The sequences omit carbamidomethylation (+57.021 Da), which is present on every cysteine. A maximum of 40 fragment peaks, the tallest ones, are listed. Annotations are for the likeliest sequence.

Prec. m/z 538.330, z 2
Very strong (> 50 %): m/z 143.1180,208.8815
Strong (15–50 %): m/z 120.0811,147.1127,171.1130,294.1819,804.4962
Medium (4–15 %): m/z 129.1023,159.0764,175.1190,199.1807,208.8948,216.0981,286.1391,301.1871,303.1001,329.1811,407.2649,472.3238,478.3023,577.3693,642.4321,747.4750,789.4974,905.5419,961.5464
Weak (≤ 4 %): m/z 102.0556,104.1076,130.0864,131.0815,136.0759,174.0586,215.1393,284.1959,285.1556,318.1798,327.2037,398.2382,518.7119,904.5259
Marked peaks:
y1	147.1127
y2	294.1819
y3	407.2649
y4	478.3023
y5	577.3693
y7	747.4750
y8	804.4962
y9	905.5419
b2	171.1130
b4	329.1811
y1-H2O	129.1023
y1-NH3	130.0864
a2	143.1180
a4	301.1871
int. TG-CO	131.0815
int. TG	159.0764
int. LT	215.1393
int. TGG	216.0981
int. IVA	284.1959
int. GGIV	327.2037
F immonium	120.0811
ID: GLTGGIVALFK
Match confidence: 0.99
PTMs: none | Molecular formula: C51H86N12O13 | Calculated monoisotopic mass: 1074.6437 Da | Share of listed intensity explained: 61% | Cleavages seen: 8 of 10 | Observed mass: 1074.645 Da | Order taken from the database: G1-L2, G5-I6

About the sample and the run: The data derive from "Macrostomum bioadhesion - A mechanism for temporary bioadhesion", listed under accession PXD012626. Sample organism: Macrostomum lignano. Experimental condition: strain: DV1; material: tail tissue; extract: deglycosylated. Protease used: trypsin. Fragmentation: HCD; instrument: Q Exactive.